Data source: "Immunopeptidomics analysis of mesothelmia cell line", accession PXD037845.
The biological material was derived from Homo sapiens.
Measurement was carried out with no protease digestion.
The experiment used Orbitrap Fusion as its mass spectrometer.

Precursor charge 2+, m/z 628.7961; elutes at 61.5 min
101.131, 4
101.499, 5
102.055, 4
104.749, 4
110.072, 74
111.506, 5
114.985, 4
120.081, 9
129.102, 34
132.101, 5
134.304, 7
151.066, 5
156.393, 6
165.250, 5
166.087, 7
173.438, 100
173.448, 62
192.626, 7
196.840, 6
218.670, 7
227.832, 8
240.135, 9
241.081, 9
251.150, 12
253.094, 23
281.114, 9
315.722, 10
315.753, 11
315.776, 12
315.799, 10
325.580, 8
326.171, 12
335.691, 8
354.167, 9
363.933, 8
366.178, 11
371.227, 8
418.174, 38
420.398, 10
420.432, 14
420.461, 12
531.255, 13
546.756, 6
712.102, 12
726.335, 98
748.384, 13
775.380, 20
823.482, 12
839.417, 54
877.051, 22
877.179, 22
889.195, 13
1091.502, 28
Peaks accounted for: [(166.087, "y1"), (281.114, "y2"), (418.174, "y3"), (531.255, "y4"), (241.081, "b2"), (354.167, "b3"), (726.335, "b6"), (839.417, "b7"), (1091.502, "b9"), (326.171, "a3"), (366.178, "internal-DIH"), (371.227, "internal-IEK"), (102.055, "Imm-E"), (110.072, "Imm-H"), (120.081, "Imm-F")]
Proposed peptide: (-17.03)-QEIEKDIHDF
Conf.: 99%
Modifications: cyclisation to pyroglutamate on the N-terminus | Calculated mass: 1255.5721 Da | Explained intensity: 42% | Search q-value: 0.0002 | Order not fixed by the main ion series: Q1-E2, E4-D6